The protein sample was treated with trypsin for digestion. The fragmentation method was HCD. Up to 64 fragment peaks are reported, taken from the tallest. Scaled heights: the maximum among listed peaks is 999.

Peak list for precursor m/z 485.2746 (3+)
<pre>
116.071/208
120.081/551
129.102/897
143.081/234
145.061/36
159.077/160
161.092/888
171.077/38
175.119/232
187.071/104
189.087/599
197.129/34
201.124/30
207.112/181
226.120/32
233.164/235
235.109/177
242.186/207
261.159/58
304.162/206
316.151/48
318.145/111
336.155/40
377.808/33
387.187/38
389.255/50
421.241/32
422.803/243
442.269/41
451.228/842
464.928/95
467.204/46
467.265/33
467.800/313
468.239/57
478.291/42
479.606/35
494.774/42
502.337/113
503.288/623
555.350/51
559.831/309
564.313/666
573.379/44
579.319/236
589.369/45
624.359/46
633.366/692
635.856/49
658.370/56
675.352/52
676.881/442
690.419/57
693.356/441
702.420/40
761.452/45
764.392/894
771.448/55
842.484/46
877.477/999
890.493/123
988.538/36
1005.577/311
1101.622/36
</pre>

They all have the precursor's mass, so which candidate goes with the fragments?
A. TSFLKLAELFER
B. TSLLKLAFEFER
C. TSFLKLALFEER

Option A.

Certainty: 99%
Assigned peaks: 877.477 y7+, 764.392 y6+, 161.092 a2+, 451.228 y3+, 633.366 y10++, 564.313 y4+, 503.288 y8++, 189.087 b2+, 120.081 immonium F, 676.881 y11++, 693.356 y5+, 1005.577 y8+, 559.831 y9++, 233.164 int(FL-CO), 175.119 y1+, 242.186 int(LK), 304.162 y2+, 207.112 int(SF-CO), 235.109 int(SF), 890.493 b8+, 502.337 int(FLKL), 318.145 b3-H2O+, 261.159 int(FL), 690.419 b6+, 675.352 y5-H2O+, 389.255 int(FLK), 624.359 y10-H2O++, 761.452 b7+, 494.774 y8-NH3++, 442.269 int(KLAE), 336.155 b3+, 171.077 b2-H2O+, 988.538 y8-NH3+, 1101.622 y9-NH3+, 226.120 y3++